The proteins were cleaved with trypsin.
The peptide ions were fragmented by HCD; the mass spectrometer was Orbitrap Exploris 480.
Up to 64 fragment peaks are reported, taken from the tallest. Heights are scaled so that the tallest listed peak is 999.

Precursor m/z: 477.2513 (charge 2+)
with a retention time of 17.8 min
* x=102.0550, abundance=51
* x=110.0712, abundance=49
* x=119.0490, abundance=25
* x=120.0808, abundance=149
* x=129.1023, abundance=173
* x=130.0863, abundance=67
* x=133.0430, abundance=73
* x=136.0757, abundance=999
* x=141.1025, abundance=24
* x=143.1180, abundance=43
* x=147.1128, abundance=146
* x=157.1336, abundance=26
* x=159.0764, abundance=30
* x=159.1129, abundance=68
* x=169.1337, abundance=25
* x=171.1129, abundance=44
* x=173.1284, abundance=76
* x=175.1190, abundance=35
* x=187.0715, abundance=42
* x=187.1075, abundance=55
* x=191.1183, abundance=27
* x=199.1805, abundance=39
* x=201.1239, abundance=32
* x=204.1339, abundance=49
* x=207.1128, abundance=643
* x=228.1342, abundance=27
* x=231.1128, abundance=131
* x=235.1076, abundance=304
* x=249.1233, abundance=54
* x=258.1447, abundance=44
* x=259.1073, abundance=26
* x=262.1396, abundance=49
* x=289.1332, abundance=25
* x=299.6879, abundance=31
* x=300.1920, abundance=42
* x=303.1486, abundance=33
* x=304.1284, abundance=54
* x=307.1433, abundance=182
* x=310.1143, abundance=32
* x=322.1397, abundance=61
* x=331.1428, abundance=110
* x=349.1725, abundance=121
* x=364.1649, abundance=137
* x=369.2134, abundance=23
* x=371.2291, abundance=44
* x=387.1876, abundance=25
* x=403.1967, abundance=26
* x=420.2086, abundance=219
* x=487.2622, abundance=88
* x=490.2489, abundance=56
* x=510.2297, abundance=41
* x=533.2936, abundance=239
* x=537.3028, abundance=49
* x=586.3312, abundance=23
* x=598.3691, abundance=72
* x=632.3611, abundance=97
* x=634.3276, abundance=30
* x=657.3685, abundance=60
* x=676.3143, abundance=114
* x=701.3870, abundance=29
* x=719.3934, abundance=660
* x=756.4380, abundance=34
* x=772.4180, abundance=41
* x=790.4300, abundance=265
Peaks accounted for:
- 147.11: y1+ +K
- 262.14: y2+ +D
- 349.17: y3+ +S
- 420.21: y4+ +A
- 533.29: y5+ +I
- 632.36: y6+ +V
- 719.39: y7+ +S
- 790.43: y8+ +A
- 235.11: b2+ +YA
- 322.14: b3+ +S
- 129.10: y1-H2O+
- 130.09: y1-NH3+
- 258.14: y5-H2O++
- 701.39: y7-H2O+
- 772.42: y8-H2O+
- 304.13: b3-H2O+
- 403.20: b4-H2O+
- 207.11: a2+
- 159.08: int(AS)
- 159.11: int(SV-CO)
- 187.11: int(SV)
- 300.19: int(SVI)
- 371.23: int(ASVI)
- 387.19: int(IASD)
- 136.08: Imm-Y
Rank 1: YASVIASDK - 99%
Molecular formula: C42H68N10O15; Calculated monoisotopic mass: 952.4866 Da; Mass error: +1.6 ppm; Neutral mass: 952.488 Da; Residues whose order the peaks leave open: none